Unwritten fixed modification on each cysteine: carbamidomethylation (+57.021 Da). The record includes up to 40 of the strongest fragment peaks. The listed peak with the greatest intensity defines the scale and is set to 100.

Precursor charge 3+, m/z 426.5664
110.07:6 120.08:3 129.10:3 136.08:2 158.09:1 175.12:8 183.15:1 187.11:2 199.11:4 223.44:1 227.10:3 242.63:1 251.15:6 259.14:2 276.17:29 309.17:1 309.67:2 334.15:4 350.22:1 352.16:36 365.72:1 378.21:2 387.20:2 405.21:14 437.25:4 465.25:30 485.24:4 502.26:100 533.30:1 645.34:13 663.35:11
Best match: DVHLPTLPETR
P(correct): 0.99
Next best: none
Mods: none | Chemical formula: C56H92N16O18 | Calculated mass: 1276.6776 Da | Mass error: -0.1 ppm | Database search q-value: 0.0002 | Neutral mass: 1276.677 Da
Peak identities: 175.12 -> y1; 276.17 -> y2; 405.21 -> y3; 502.26 -> y4; 352.16 -> b3; 465.25 -> b4; 663.35 -> b6; 158.09 -> y1-NH3; 259.14 -> y2-NH3; 387.20 -> y3-H2O; 485.24 -> y4-NH3; 242.63 -> y4-H2O^2; 334.15 -> b3-H2O; 645.34 -> b6-H2O; 187.11 -> a2; 199.11 -> int(PT); 227.10 -> int(PE); 251.15 -> int(HL); 350.22 -> int(VHL); 110.07 -> imm(H)

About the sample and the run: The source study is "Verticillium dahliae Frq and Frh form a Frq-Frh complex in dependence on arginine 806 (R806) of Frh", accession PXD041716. Sample species: Verticillium dahliae JR2. The study tests whether the clock proteins Frq and Frh of the plant pathogenic fungus Verticillium dahliae form a complex, and whether this depends on arginine 806 of Frh. GFP pull-downs from strains expressing Frh-GFP or Frh(R806H)-GFP were compared with a wild-type control carrying free GFP, in three biological replicates. Recorded for this sample: strain: JR2; material: mycelium; medium: simulated xylem medium; time: 2 days; extract: GFP pull-down eluate. Digested with trypsin. Spectrometer: Q Exactive HF. Peaks come from MaxQuant's processed lists, in which most multiply charged fragments are given as 1+.